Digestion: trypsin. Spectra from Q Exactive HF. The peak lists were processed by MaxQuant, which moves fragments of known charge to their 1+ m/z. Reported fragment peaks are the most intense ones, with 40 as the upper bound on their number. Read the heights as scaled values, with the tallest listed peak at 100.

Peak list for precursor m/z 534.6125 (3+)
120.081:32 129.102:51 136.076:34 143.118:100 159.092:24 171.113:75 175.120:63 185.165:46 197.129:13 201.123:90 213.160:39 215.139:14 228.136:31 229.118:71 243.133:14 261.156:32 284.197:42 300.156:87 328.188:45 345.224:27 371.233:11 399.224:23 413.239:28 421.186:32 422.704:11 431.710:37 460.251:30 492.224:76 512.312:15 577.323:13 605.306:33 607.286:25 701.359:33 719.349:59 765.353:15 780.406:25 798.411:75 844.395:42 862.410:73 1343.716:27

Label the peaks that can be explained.
| m/z | ion |
|---|---|
| 175.120 | y1 +R |
| 345.224 | y3 +AV |
| 460.251 | y4 +D |
| 607.286 | y5 +M[+15.9949] |
| 765.353 | y7 +GT |
| 862.410 | y8 +P |
| 431.710 | y8++ |
| 171.113 | b2 +AV |
| 284.197 | b3 +L |
| 701.359 | y7-CH4SO |
| 798.411 | y8-CH4SO |
| 844.395 | y8-H2O |
| 422.704 | y8-H2O++ |
| 143.118 | a2 |
| 328.188 | internal LVD |

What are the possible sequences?
AVLVDLEPGTM[+15.9949]DAVR, 0.99

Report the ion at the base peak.
The peak at m/z 143.118 is the ion a2, which here means the first 2 residues (AV), charge 1+, minus CO.

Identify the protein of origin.
Tubulin beta chain (TUB1, V5NF25), residues 63 to 77; the same sequence is also encoded elsewhere (other genes: 5).

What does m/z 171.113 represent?
The annotation at m/z 171.113 is b2, which stands for the first 2 residues (AV), charge 1+.